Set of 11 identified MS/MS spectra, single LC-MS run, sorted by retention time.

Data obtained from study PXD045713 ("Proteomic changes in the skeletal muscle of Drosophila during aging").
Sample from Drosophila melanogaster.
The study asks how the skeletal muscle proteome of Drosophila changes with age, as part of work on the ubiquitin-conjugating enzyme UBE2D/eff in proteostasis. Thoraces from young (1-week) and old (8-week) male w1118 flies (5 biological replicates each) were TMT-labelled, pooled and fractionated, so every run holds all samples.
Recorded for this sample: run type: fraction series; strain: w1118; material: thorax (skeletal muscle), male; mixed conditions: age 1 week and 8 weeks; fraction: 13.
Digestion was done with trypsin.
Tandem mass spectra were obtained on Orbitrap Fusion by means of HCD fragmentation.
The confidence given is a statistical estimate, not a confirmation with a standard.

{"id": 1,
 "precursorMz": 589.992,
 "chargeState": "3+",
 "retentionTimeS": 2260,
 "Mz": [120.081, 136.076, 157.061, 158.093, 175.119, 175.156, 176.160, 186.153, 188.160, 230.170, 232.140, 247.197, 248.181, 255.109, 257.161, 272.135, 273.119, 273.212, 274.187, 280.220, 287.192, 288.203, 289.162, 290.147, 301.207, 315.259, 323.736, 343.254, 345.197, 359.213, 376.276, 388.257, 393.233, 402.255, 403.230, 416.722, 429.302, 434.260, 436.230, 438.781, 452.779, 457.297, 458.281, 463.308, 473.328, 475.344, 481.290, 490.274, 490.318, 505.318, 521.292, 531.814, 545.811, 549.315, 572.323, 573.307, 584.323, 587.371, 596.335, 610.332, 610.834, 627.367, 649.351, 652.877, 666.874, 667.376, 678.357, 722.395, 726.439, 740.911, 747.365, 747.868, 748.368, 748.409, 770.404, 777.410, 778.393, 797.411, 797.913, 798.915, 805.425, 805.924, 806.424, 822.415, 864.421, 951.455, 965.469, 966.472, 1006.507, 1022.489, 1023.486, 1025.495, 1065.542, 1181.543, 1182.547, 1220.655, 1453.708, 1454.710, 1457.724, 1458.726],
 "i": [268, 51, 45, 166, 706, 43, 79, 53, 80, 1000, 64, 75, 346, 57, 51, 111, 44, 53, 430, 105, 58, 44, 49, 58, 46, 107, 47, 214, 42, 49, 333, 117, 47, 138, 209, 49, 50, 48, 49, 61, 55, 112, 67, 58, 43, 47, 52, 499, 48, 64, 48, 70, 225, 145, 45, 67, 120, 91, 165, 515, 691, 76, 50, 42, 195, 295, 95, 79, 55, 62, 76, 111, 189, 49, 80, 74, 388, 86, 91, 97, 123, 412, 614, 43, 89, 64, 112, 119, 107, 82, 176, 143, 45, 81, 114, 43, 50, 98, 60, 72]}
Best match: [TMT6plex]-K[TMT6plex]SETGEELFNR (very high)
Calculated monoisotopic mass: 1766.9569 Da
Cleavages seen: 9 of 10
Residues the ladder does not order: S2-E3
Assignments: y1 (175.12) | y2 (289.16) | y3 (436.23) | y4 (549.32) | y5 (678.36) | y7 (864.42) | y8 (965.47) | y10 (1181.54) | b3^2+ (402.26) | b4^2+ (452.78) | b5^2+ (481.29) | b6^2+ (545.81) | b7^2+ (610.33) | b8^2+ (666.87) | y1-17 (158.09) | y2-17 (272.14) | p-17^3+ (584.32) | F immonium (120.08) | intact tag (230.17) | b7^2+ iso1 (610.83) | b8^2+ iso1 (667.38) | y8 iso1 (966.47) | y10 iso1 (1182.55)

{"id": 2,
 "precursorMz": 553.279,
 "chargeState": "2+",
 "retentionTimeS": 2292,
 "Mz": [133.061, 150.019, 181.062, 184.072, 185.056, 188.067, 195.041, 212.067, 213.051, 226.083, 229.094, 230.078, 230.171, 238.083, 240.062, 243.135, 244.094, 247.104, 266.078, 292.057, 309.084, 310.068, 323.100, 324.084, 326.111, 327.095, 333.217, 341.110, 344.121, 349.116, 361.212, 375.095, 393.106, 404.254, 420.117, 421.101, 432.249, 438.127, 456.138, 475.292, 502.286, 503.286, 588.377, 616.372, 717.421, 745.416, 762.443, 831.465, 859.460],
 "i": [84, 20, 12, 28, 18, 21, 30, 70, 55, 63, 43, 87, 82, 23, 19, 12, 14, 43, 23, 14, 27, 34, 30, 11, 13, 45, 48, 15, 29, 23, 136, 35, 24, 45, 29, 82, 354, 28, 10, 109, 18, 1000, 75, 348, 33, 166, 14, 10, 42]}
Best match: [TMT6plex]-MAAIENNN (very high)
Calculated monoisotopic mass: 1104.5436 Da
Cleavages seen: 7 of 7
Residues the ladder does not order: none
Assignments: y1 (133.06) | y2 (247.10) | b1 (361.21) | b2 (432.25) | b3 (503.29) | b4 (616.37) | b5 (745.42) | b6 (859.46) | y2-18 (229.09) | y2-17 (230.08) | y3-17 (344.12) | a1 (333.22) | a2 (404.25) | a3 (475.29) | a4 (588.38) | a5 (717.42) | a6 (831.47) | EN-18 internal (226.08) | IE internal (243.14) | EN internal (244.09) | intact tag (230.17)

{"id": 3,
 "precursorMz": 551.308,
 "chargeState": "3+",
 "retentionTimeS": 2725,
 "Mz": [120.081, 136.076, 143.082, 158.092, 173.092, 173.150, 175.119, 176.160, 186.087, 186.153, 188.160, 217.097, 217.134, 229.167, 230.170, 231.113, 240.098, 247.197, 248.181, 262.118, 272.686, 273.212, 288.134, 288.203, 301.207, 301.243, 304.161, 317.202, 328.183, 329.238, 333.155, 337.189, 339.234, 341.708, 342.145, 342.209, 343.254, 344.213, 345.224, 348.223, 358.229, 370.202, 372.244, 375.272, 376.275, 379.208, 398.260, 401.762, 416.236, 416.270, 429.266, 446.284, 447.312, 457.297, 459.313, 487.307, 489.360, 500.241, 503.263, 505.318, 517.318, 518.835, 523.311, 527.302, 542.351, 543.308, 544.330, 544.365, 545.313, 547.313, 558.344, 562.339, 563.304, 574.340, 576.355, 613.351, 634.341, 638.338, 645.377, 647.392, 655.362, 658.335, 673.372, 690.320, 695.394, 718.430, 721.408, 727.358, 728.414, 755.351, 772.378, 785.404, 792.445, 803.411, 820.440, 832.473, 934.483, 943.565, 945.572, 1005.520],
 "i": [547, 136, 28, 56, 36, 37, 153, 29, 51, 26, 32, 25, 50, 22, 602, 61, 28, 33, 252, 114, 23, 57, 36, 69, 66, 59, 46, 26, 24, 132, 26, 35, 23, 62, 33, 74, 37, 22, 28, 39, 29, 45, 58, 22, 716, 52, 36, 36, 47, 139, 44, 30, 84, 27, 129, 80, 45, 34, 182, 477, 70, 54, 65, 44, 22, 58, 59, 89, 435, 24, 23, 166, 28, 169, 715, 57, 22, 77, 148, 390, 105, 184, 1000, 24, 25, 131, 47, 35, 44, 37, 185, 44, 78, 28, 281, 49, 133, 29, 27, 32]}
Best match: [TMT6plex]-VSEQFNAAAEK[TMT6plex] (very high)
Calculated monoisotopic mass: 1650.8983 Da
Cleavages seen: 10 of 10
Source protein: Acyl-CoA-binding protein homolog (Acbp2, P42281)
Residues the ladder does not order: none
Assignments: y1 (376.28) | y2 (505.32) | y3 (576.36) | y4 (647.39) | y5 (718.43) | y6 (832.47) | b1 (329.24) | b2 (416.27) | b3 (545.31) | b4 (673.37) | b5 (820.44) | b6 (934.48) | b7 (1005.52) | y2-18 (487.31) | y3-18 (558.34) | b2-18 (398.26) | b3-18 (527.30) | b4-18 (655.36) | b5-17 (803.41) | a1 (301.24) | a3 (517.32) | a4 (645.38) | a5 (792.45) | AA internal (143.08) | NA-28 internal (158.09) | NA internal (186.09) | FN internal (262.12) | FNA internal (333.16) | F immonium (120.08) | intact tag (230.17)

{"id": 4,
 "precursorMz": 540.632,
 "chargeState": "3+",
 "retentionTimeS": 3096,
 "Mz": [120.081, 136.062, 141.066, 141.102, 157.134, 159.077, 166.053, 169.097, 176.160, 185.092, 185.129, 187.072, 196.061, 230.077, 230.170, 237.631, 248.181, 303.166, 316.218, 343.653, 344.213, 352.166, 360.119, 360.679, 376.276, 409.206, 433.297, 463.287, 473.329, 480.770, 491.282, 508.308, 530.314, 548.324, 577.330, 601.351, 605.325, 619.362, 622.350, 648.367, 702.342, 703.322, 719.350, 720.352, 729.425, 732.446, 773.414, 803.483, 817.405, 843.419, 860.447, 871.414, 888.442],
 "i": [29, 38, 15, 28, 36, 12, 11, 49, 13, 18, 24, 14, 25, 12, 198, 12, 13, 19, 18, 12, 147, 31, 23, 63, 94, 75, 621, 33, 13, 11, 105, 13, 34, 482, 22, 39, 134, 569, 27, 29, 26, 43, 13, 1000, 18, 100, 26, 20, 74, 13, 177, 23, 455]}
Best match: [TMT6plex]-NFNDPAIADGK[TMT6plex] (very high)
Calculated monoisotopic mass: 1618.8721 Da
Cleavages seen: 10 of 10
Residues the ladder does not order: none
Assignments: y1 (376.28) | y2 (433.30) | y3 (548.32) | y4 (619.36) | y5 (732.45) | y6 (803.48) | b1 (344.21) | b2 (491.28) | b3 (605.33) | b4 (720.35) | b5 (817.41) | b6 (888.44) | y3-18 (530.31) | y4-18 (601.35) | b4-18 (702.34) | b4-17 (703.32) | b6-17 (871.41) | a1 (316.22) | a2 (463.29) | a3 (577.33) | a6 (860.45) | PA-28 internal (141.10) | AI-28 internal (157.13) | AD-28 internal (159.08) | PA internal (169.10) | AI internal (185.13) | AD internal (187.07) | ND internal (230.08) | F immonium (120.08) | intact tag (230.17)

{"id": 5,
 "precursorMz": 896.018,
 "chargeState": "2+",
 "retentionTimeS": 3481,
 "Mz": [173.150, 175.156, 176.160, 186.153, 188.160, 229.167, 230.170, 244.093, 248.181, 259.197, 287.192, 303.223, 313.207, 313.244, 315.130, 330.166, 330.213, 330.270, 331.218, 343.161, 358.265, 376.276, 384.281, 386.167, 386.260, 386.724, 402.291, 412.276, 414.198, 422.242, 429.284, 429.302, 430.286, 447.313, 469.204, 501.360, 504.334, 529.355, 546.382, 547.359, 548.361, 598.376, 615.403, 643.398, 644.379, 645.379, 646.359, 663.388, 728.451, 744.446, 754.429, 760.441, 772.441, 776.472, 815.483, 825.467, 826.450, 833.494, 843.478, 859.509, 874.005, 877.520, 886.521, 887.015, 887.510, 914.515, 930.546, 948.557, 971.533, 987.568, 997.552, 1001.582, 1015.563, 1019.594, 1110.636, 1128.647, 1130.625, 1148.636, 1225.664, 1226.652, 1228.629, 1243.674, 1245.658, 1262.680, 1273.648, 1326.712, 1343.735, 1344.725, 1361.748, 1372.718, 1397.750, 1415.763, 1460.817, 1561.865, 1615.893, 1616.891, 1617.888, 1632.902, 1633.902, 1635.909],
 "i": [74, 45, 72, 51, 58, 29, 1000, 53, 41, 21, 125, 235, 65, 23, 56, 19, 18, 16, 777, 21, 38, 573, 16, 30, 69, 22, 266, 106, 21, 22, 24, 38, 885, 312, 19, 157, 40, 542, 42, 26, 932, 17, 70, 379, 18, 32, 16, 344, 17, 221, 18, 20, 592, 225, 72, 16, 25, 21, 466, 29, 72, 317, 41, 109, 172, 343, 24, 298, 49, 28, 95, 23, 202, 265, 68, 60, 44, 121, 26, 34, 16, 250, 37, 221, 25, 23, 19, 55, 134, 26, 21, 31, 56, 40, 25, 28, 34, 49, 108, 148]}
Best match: [TMT6plex]-TVVNEAATLDTAK[TMT6plex] (very high)
Calculated monoisotopic mass: 1790.0191 Da
Cleavages seen: 12 of 12
Source protein: Tryptophan--tRNA ligase, mitochondrial (TrpRS-m, Q9VVL8)
Residues the ladder does not order: none
Assignments: y1 (376.28) | y2 (447.31) | y3 (548.36) | y4 (663.39) | y5 (776.47) | y6 (877.52) | y7 (948.56) | y8 (1019.59) | y9 (1148.64) | y10 (1262.68) | y11 (1361.75) | y12 (1460.82) | b1 (331.22) | b2 (430.29) | b3 (529.36) | b4 (643.40) | b5 (772.44) | b6 (843.48) | b7 (914.52) | b8 (1015.56) | b9 (1128.65) | b10 (1243.67) | b11 (1344.73) | b12 (1415.76) | y1-18 (358.27) | y2-18 (429.30) | y4-18 (645.38) | y4-17 (646.36) | y6-18 (859.51) | y7-18 (930.55) | y8-18 (1001.58) | y9-18 (1130.63) | y10-17 (1245.66) | y11-18 (1343.74) | b2-18 (412.28) | b5-18 (754.43) | b6-18 (825.47) | b6-17 (826.45) | b8-18 (997.55) | b9-18 (1110.64) | b10-18 (1225.66) | b10-17 (1226.65) | b11-18 (1326.71) | b12-18 (1397.75) | a1 (303.22) | a2 (402.29) | a3 (501.36) | a4 (615.40) | a5 (744.45) | a6 (815.48) | a7 (886.52) | a8 (987.57) | p-18^2+ (887.02) | p-17^2+ (887.51) | NE internal (244.09) | NEA internal (315.13) | TLD internal (330.17) | VNE internal (343.16) | NEAA internal (386.17) | VNEA internal (414.20) | intact tag (230.17)

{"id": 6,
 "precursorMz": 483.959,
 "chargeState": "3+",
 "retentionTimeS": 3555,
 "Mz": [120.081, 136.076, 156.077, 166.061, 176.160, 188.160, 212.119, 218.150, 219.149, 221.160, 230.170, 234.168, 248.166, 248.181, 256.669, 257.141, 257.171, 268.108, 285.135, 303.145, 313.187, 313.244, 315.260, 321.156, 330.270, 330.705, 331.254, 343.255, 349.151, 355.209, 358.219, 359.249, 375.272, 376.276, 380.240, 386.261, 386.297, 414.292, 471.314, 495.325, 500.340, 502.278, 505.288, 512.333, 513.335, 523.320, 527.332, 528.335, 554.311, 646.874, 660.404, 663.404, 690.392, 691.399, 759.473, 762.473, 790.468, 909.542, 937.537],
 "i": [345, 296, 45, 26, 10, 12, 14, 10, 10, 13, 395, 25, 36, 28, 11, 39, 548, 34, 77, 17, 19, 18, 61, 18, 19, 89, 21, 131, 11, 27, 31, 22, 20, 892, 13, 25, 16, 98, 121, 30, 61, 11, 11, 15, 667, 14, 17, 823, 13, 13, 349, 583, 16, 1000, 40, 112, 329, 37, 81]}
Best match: [TMT6plex]-LAGGYVFHK[TMT6plex] (very high)
Calculated monoisotopic mass: 1448.8546 Da
Cleavages seen: 8 of 8
Source protein: Muscle LIM protein Mlp84B (Mlp84B, Q24400)
Residues the ladder does not order: none
Assignments: y1 (376.28) | y2 (513.34) | y2^2+ (257.17) | y3 (660.40) | y3^2+ (330.71) | y4 (759.47) | y4^2+ (380.24) | y8^2+ (554.31) | b1 (343.26) | b2 (414.29) | b3 (471.31) | b4 (528.34) | b5 (691.40) | b6 (790.47) | b7 (937.54) | y1-17 (359.25) | y2-18 (495.33) | a1 (315.26) | a2 (386.30) | a4 (500.34) | a5 (663.40) | a6 (762.47) | a7 (909.54) | FH-28 internal (257.14) | FH internal (285.14) | AGGY internal (349.15) | F immonium (120.08) | Y immonium (136.08) | intact tag (230.17)

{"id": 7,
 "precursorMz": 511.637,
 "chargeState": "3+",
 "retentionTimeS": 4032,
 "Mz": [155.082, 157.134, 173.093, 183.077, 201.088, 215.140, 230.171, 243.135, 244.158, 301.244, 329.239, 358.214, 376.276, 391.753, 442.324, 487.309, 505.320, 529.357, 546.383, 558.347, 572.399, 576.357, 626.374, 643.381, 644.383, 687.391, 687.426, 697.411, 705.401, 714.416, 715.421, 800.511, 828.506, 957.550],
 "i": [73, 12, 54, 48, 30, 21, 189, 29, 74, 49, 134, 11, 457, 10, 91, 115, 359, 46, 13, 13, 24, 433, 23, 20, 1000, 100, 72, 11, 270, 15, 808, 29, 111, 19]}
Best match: [TMT6plex]-VLSDAIEAEK[TMT6plex] (very high)
Calculated monoisotopic mass: 1531.8863 Da
Cleavages seen: 9 of 9
Source protein: ATP synthase subunit b, mitochondrial (ATPsynB, Q94516)
Residues the ladder does not order: none
Assignments: y1 (376.28) | y2 (505.32) | y3 (576.36) | y4 (705.40) | b1 (329.24) | b2 (442.32) | b3 (529.36) | b4 (644.38) | b5 (715.42) | b6 (828.51) | b7 (957.55) | y2-18 (487.31) | y2-18^2+ (244.16) | y3-18 (558.35) | y4-18 (687.39) | b4-18 (626.37) | b5-18 (697.41) | a1 (301.24) | a5 (687.43) | a6 (800.51) | EA-28 internal (173.09) | EA-18 internal (183.08) | EA internal (201.09) | IE-28 internal (215.14) | IE internal (243.14) | intact tag (230.17)

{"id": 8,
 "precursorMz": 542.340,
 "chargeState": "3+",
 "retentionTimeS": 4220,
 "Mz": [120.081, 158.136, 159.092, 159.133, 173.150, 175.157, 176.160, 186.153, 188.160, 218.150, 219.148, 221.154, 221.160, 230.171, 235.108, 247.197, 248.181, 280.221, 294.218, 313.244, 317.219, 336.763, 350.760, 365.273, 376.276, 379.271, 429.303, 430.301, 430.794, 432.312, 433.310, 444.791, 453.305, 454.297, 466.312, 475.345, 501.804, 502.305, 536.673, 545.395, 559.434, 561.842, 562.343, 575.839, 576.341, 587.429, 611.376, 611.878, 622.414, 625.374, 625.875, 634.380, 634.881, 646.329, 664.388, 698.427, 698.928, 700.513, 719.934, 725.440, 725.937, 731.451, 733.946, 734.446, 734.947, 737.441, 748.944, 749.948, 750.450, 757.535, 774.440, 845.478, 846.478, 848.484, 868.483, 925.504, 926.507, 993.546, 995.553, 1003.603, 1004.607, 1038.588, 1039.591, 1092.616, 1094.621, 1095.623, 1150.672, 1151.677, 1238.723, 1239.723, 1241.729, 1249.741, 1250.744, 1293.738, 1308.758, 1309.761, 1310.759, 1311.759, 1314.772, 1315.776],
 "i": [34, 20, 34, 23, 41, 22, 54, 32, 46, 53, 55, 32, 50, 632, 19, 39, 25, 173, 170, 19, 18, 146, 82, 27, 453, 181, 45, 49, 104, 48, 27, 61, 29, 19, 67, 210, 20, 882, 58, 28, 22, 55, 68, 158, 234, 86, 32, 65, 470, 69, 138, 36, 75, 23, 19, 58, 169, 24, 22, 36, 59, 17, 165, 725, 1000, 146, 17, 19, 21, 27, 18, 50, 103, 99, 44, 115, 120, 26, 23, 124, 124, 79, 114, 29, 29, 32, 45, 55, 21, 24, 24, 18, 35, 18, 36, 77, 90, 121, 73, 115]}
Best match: [TMT6plex]-K[TMT6plex]LGMDFVK[TMT6plex] (very high)
Calculated monoisotopic mass: 1623.9991 Da
Cleavages seen: 7 of 7
Source protein: CG16985 protein (BcDNA:RE30174, Q9VZZ6)
Residues the ladder does not order: none
Assignments: y1 (376.28) | y2 (475.35) | y3 (622.41) | y4 (737.44) | y5 (868.48) | y6 (925.50) | y7 (1038.59) | b1 (587.43) | b1^2+ (294.22) | b2 (700.51) | b2^2+ (350.76) | b3 (757.54) | b3^2+ (379.27) | b4^2+ (444.79) | b5 (1003.60) | b5^2+ (502.31) | b6 (1150.67) | b6^2+ (575.84) | b7 (1249.74) | b7^2+ (625.37) | a1 (559.43) | F immonium (120.08) | intact tag (230.17) | y6 iso1 (926.51) | b5 iso1 (1004.61) | b6 iso1 (1151.68)

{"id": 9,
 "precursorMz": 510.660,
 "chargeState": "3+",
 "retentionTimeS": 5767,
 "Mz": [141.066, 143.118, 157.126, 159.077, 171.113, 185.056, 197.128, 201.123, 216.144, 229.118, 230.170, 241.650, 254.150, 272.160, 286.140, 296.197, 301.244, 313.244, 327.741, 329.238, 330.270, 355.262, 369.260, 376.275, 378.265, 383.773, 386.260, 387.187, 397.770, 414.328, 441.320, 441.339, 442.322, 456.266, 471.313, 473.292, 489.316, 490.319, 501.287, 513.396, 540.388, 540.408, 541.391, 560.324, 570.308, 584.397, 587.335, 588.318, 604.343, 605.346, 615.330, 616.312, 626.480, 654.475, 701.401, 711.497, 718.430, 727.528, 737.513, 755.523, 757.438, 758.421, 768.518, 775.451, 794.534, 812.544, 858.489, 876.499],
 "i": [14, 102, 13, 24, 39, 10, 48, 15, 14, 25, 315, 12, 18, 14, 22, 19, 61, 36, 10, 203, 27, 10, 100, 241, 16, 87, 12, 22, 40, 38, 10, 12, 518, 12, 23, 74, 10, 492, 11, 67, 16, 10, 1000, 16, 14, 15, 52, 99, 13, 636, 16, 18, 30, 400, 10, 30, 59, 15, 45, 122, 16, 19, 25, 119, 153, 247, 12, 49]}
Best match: [TMT6plex]-VIVLTGLDNK[TMT6plex] (very high)
Calculated monoisotopic mass: 1528.9594 Da
Cleavages seen: 9 of 9
Residues the ladder does not order: none
Assignments: y1 (376.28) | y2 (490.32) | y3 (605.35) | y4 (718.43) | y5 (775.45) | y6 (876.50) | b1 (329.24) | b2 (442.32) | b3 (541.39) | b4 (654.48) | b5 (755.52) | b6 (812.54) | y2-17 (473.29) | y3-18 (587.34) | y3-17 (588.32) | y4-17 (701.40) | y5-18 (757.44) | y5-17 (758.42) | y6-18 (858.49) | b5-18 (737.51) | b6-18 (794.53) | a1 (301.24) | a2 (414.33) | a3 (513.40) | a4 (626.48) | a5 (727.53) | TG-18 internal (141.07) | GL-28 internal (143.12) | TG internal (159.08) | GL internal (171.11) | LD-28 internal (201.12) | LD internal (229.12) | LTG-18 internal (254.15) | LTG internal (272.16) | GLD internal (286.14) | TGLD internal (387.19) | intact tag (230.17)

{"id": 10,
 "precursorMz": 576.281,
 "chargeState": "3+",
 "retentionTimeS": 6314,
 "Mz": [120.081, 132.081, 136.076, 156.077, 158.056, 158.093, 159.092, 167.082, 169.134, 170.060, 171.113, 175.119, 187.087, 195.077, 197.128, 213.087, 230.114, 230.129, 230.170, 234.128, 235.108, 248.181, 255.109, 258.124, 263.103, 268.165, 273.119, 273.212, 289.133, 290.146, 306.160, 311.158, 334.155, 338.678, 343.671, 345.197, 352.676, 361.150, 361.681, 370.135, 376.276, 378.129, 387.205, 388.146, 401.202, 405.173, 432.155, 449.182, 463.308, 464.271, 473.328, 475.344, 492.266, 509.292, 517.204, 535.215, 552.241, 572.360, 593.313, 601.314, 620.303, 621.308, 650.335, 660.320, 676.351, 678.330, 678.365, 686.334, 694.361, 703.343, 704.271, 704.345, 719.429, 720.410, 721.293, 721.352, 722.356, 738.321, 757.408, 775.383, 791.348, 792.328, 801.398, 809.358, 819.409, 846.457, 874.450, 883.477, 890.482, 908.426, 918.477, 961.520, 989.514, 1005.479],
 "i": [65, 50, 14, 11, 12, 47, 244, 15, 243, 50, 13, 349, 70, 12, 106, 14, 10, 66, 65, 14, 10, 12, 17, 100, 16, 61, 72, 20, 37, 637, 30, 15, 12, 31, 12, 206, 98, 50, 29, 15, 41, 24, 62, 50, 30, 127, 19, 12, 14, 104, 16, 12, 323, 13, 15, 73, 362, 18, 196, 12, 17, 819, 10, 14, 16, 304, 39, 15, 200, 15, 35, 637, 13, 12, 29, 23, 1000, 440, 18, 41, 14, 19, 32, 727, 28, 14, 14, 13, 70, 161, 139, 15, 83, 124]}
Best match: [TMT6plex]-DFETPVAWFDDR (very high)
Calculated monoisotopic mass: 1725.8201 Da
Cleavages seen: 11 of 11
Source protein: Homogentisate 1,2-dioxygenase (Hgd, Q9VKJ0)
Residues the ladder does not order: none
Assignments: y1 (175.12) | y2 (290.15) | y3 (405.17) | y4 (552.24) | y5 (738.32) | y6 (809.36) | y7 (908.43) | y8 (1005.48) | b1 (345.20) | b2 (492.27) | b3 (621.31) | b4 (722.36) | b5 (819.41) | b6 (918.48) | b7 (989.51) | y1-17 (158.09) | y2-17 (273.12) | y3-17 (388.15) | y4-17 (535.22) | y5-17 (721.29) | y5-17^2+ (361.15) | y6-18 (791.35) | y6-17 (792.33) | b4-18 (704.35) | b5-18 (801.40) | a2 (464.27) | a3 (593.31) | a4 (694.36) | a6 (890.48) | a7 (961.52) | PV-28 internal (169.13) | VA internal (171.11) | PV internal (197.13) | AW-28 internal (230.13) | FD-28 internal (235.11) | AW internal (258.12) | FD internal (263.10) | PVA internal (268.17) | WF-28 internal (306.16) | WF internal (334.16) | FDD internal (378.13) | WFD internal (449.18) | PVAWF internal (601.31) | F immonium (120.08) | W immonium (159.09) | intact tag (230.17)

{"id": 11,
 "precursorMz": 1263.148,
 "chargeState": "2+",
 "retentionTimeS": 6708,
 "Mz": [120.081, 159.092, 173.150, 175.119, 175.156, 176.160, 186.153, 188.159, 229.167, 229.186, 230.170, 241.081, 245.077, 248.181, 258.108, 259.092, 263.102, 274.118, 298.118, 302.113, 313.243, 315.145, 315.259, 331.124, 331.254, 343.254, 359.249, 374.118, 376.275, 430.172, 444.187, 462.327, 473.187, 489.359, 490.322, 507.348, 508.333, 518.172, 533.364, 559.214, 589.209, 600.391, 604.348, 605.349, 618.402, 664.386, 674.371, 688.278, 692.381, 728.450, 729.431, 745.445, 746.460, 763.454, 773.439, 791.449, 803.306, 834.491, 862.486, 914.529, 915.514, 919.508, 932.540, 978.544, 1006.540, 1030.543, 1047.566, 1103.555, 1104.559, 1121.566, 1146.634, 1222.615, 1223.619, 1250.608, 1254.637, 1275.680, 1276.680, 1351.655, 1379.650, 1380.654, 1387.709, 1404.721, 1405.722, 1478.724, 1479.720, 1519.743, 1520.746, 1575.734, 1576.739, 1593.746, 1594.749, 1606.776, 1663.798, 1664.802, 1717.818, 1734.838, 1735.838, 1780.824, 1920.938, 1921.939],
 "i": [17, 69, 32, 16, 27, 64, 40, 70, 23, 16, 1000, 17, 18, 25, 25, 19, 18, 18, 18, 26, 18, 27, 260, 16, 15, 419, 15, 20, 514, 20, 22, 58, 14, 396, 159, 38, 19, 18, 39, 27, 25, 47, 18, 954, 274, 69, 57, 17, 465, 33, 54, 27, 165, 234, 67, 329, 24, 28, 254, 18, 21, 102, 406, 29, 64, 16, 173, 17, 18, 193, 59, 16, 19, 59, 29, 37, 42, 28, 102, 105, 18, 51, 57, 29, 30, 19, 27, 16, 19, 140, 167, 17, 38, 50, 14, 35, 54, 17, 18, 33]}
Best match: [TMT6plex]-LFDSVAGSDEEVDWQELK[TMT6plex] (very high)
Calculated monoisotopic mass: 2524.2739 Da
Cleavages seen: 17 of 17
Source protein: Calpain-B (CalpB, Q9VT65)
Residues the ladder does not order: none
Assignments: y1 (376.28) | y2 (489.36) | y3 (618.40) | y4 (746.46) | y5 (932.54) | y6 (1047.57) | y7 (1146.63) | y8 (1275.68) | y9 (1404.72) | y10 (1519.74) | y11 (1606.78) | y12 (1663.80) | y13 (1734.84) | y15 (1920.94) | b1 (343.25) | b2 (490.32) | b3 (605.35) | b4 (692.38) | b5 (791.45) | b6 (862.49) | b7 (919.51) | b8 (1006.54) | b9 (1121.57) | b10 (1250.61) | b11 (1379.65) | b12 (1478.72) | b13 (1593.75) | y1-17 (359.25) | y3-18 (600.39) | y4-18 (728.45) | y4-17 (729.43) | y5-18 (914.53) | y5-17 (915.51) | y6-17 (1030.54) | y13-17 (1717.82) | b4-18 (674.37) | b5-18 (773.44) | b9-18 (1103.56) | b13-18 (1575.73) | a1 (315.26) | a2 (462.33) | a4 (664.39) | a5 (763.45) | a6 (834.49) | a8 (978.54) | a10 (1222.62) | a11 (1351.66) | p-17^2+ (1254.64) | EE-18 internal (241.08) | DE internal (245.08) | QE internal (258.11) | EE internal (259.09) | FD internal (263.10) | DW-28 internal (274.12) | DW internal (302.11) | WQ internal (315.15) | AGSD internal (331.12) | DEE internal (374.12) | DWQ internal (430.17) | WQE internal (444.19) | DEEV internal (473.19) | DWQE internal (559.21) | F immonium (120.08) | W immonium (159.09) | intact tag (230.17) | b9-18 iso1 (1104.56) | a10 iso1 (1223.62) | y8 iso1 (1276.68) | b11 iso1 (1380.65) | y9 iso1 (1405.72) | b12 iso1 (1479.72) | y10 iso1 (1520.75) | b13-18 iso1 (1576.74) | b13 iso1 (1594.75) | y12 iso1 (1664.80) | y13 iso1 (1735.84) | y15 iso1 (1921.94)